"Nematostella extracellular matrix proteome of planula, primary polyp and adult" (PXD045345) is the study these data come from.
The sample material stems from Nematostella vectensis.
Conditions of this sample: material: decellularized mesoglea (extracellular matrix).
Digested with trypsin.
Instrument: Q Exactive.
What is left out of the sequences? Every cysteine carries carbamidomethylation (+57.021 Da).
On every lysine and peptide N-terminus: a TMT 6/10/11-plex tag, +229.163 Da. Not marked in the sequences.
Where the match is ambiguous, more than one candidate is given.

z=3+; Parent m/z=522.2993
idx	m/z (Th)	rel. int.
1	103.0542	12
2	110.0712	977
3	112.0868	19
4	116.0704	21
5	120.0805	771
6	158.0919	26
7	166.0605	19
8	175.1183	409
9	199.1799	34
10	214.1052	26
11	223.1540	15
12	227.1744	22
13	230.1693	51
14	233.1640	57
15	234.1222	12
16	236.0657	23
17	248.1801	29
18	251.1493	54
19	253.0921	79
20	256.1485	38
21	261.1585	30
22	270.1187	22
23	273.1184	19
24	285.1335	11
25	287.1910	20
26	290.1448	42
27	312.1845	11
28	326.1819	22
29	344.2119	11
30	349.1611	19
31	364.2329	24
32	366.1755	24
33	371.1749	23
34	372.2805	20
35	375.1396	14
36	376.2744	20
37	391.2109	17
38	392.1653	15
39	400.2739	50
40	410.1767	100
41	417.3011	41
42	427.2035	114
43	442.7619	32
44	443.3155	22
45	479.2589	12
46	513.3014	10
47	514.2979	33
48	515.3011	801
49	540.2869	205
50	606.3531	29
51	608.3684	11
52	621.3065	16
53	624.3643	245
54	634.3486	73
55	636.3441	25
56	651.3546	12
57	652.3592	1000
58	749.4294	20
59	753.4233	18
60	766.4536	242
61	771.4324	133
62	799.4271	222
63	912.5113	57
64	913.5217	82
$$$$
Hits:
#1 GLDHFIIIHDR [high]
Elemental formula: C69[13C]4H114N19[15N]O18
Theoretical neutral mass: 1563.8725 Da
Precursor mass error: +2.3 ppm
Explained intensity: 92%
Bond coverage: 10 of 10
Protein: Agmatine deiminase (NEMVEDRAFT_v1g201408, A7RSD4)
Species: Nematostella vectensis
Measured neutral mass: 1563.876 Da
Order not shown by the fragments: none
Ions assigned: 110.0712 -> H immonium, 112.0868 -> R-NH3 immonium, 120.0805 -> F immonium, 158.0919 -> y1-NH3, 175.1183 -> y1, 199.1799 -> internal II-CO, 214.1052 -> y3++, 223.1540 -> internal IH-CO, 227.1744 -> internal II, 230.1693 -> intact tag, 233.1640 -> internal FI-CO, 251.1493 -> internal IH, 253.0921 -> internal DH, 261.1585 -> internal FI, 273.1184 -> y2-NH3, 285.1335 -> internal HF, 287.1910 -> b1, 290.1448 -> y2, 364.2329 -> internal IIH, 366.1755 -> internal LDH, 372.2805 -> a2, 391.2109 -> b5-H2O++, 400.2739 -> b2, 410.1767 -> y3-NH3, 427.2035 -> y3, 479.2589 -> internal IIHD, 513.3014 -> b7++, 515.3011 -> b3, 540.2869 -> y4, 624.3643 -> a4, 634.3486 -> b4-H2O, 636.3441 -> y5-NH3, 652.3592 -> b4, 749.4294 -> y6-NH3, 766.4536 -> y6, 771.4324 -> a5, 799.4271 -> b5, 912.5113 -> b6, 913.5217 -> y7